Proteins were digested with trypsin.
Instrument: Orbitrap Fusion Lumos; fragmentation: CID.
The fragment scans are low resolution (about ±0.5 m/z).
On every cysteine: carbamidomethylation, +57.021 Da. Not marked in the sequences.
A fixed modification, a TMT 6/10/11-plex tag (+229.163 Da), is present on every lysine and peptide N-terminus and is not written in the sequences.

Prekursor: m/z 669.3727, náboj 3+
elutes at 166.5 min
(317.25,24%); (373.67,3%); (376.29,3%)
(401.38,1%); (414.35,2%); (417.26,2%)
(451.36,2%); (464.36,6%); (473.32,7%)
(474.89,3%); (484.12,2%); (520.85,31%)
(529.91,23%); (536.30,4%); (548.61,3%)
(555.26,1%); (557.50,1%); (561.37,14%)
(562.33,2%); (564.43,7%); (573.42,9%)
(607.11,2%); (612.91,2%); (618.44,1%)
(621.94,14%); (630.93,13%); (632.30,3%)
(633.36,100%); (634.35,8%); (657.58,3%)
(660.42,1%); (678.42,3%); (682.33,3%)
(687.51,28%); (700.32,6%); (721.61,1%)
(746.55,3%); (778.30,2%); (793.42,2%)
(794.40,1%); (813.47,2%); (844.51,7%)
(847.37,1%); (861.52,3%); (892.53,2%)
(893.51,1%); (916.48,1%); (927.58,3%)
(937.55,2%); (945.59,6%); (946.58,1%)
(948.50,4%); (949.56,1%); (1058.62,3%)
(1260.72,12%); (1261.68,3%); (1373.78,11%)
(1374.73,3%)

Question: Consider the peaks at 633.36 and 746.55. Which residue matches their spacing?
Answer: The observed gap, 113.19, agrees with the residue mass of leucine or isoleucine (L/I), 113.08.

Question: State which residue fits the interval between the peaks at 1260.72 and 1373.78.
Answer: Delta = 113.06; match: leucine or isoleucine (L/I) (residue mass 113.08).

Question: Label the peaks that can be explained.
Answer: 376.29 -> y1 +K, 536.30 -> y2 +C, 633.36 -> y3 +P, 317.25 -> y3^2, 746.55 -> y4 +I, 373.67 -> y4^2, 861.52 -> y5 +D, 948.50 -> y6 +S, 474.89 -> y6^2, 414.35 -> b2 +LA, 561.37 -> b3 +F, 945.59 -> b7, 473.32 -> b7^2, 1058.62 -> b8 +L, 529.91 -> b8^2, 1260.72 -> b10 +SD, 630.93 -> b10^2, 1373.78 -> b11 +I, 927.58 -> b7-18, 464.36 -> b7-18^2, 520.85 -> b8-18^2, 564.43 -> b9-18^2, 621.94 -> b10-18^2, 678.42 -> b11-18^2, 687.51 -> b11^2 or a5, 562.33 -> b3 M+1, 634.35 -> y3 M+1, 946.58 -> b7 M+1, 949.56 -> y6 M+1, 1261.68 -> b10 M+1, 1374.73 -> b11 M+1

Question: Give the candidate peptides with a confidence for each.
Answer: LAFPGETLSDIPCK (99%)

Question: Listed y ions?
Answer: y1, y2, y3, y4, y5 and y6.